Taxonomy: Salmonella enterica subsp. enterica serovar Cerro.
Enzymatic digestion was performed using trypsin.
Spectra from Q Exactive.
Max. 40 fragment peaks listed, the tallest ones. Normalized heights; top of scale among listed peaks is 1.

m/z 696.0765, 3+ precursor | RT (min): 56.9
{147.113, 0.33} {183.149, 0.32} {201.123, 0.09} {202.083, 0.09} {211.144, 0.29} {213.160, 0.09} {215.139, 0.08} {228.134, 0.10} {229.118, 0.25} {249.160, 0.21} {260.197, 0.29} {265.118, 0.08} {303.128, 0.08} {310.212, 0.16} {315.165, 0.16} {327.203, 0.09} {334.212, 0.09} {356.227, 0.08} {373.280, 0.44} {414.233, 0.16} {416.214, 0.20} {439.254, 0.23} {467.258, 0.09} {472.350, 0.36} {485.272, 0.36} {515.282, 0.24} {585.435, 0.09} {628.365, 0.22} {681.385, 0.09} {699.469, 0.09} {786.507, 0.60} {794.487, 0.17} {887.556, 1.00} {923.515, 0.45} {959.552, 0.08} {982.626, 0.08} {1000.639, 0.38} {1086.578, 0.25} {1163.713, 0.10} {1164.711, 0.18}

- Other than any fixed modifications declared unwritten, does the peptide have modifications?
  The answer is no.

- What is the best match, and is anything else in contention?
  LNKEPIVEYLTSNIVLLK
How sure: secure, 99%

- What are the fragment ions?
  m/z 147.11: y1
m/z 183.15: internal PI-CO
m/z 201.12: internal VE-CO
m/z 202.08: internal SN
m/z 211.14: internal PI
m/z 213.16: internal IV
m/z 215.14: internal LT
m/z 228.13: b2
m/z 229.12: internal VE
m/z 260.20: y2
m/z 303.13: internal TSN
m/z 310.21: internal PIV
m/z 315.17: internal SNI
m/z 327.20: internal NIV
m/z 356.23: b3
m/z 373.28: y3
m/z 414.23: internal SNIV
m/z 416.21: internal LTSN
m/z 439.25: internal EPIV
m/z 467.26: b4-H2O
m/z 472.35: y4
m/z 485.27: b4
m/z 585.44: y5
m/z 699.47: y6
m/z 786.51: y7
m/z 794.49: b7
m/z 887.56: y8
m/z 923.52: b8
m/z 982.63: y9-H2O
m/z 1000.64: y9
m/z 1086.58: b9
m/z 1163.71: y10

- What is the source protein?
  Aconitate hydratase B (acnB, Q8ZRS8, Salmonella typhimurium), residues 611 to 628 (not unique: other genes encoding it, 2).

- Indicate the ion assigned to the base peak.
  m/z 887.556 is due to y8, that is, the last 8 residues (TSNIVLLK), charge 1+.

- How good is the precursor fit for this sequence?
  m/z calculated: 696.0768. Resulting error: -0.4 ppm.